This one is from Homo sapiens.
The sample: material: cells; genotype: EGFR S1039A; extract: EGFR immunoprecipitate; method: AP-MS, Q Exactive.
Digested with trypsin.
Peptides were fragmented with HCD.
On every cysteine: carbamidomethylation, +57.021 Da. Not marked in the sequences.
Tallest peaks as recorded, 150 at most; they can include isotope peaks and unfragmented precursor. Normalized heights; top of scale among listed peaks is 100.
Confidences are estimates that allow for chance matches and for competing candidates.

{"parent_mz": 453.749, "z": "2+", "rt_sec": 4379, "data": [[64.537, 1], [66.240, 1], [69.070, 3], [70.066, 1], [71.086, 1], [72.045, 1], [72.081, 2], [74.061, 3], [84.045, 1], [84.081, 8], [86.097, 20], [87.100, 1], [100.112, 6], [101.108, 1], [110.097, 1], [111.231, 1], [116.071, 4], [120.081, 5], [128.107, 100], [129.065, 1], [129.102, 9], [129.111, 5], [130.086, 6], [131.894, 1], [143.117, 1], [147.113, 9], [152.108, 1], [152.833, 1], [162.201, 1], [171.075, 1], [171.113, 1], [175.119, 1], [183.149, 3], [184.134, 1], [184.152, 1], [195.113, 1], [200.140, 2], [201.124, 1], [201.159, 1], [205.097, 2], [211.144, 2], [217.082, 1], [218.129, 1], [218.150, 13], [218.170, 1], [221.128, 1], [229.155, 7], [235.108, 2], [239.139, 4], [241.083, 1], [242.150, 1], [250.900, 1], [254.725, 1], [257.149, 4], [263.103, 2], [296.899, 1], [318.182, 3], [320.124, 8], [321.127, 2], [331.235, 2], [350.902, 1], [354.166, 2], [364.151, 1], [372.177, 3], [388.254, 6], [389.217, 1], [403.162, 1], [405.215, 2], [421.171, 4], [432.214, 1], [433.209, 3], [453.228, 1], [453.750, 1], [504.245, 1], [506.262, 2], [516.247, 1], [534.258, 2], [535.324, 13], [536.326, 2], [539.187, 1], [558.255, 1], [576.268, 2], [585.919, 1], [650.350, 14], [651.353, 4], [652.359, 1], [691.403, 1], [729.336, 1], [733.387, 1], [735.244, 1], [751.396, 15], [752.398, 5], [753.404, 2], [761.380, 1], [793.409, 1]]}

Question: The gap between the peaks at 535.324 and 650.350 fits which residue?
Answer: The residue matching the gap of 115.026 is aspartate (D), residue mass 115.027.

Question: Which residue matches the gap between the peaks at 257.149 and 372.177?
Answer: With a residue mass of 115.027, aspartate (D) matches the gap of 115.028.

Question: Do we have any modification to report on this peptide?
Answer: Reportable modification: yes; acetylation on the N-terminus.

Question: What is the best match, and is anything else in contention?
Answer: (ac)-ITDFGLAK
Confidence: firm, 99%
Other contenders: none in contention

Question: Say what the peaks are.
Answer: T immonium (74.061), K-NH3 immonium (84.081), L/I immonium (86.097), L/I immonium+i (87.100), K immonium (101.108), F immonium (120.081), a1 (128.107), y1-H2O (129.102), a1+i (129.111), y1-NH3 (130.086), internal GL-CO (143.117), y1 (147.113), internal GL (171.113), y2-H2O (200.140), y2-NH3 (201.124), internal FG (205.097), internal TD (217.082), y2 (218.150), a2 (229.155), internal DF-CO (235.108), b2-H2O (239.139), internal GLA (242.150), b2 (257.149), internal DF (263.103), internal FGL (318.182), internal DFG (320.124), internal DFG+i (321.127), y3 (331.235), b3-H2O (354.166), internal TDF (364.151), b3 (372.177), y4 (388.254), internal FGLA (389.217), internal TDFG (421.171), internal DFGL (433.209), precursor(2+) (453.750), y5 (535.324), y5+i (536.326), b5-H2O (558.255), b5 (576.268), y6 (650.350), y6+i (651.353), y6+2i (652.359), y7-H2O (733.387), y7 (751.396), y7+i (752.398), y7+2i (753.404)

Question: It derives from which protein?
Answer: Epidermal growth factor receptor (EGFR, P00533), residues 853 to 860.

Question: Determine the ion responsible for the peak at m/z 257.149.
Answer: At m/z 257.149: b2, corresponding to the first 2 residues (IT), charge 1+.

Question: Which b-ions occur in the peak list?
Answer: b2, b3 and b5.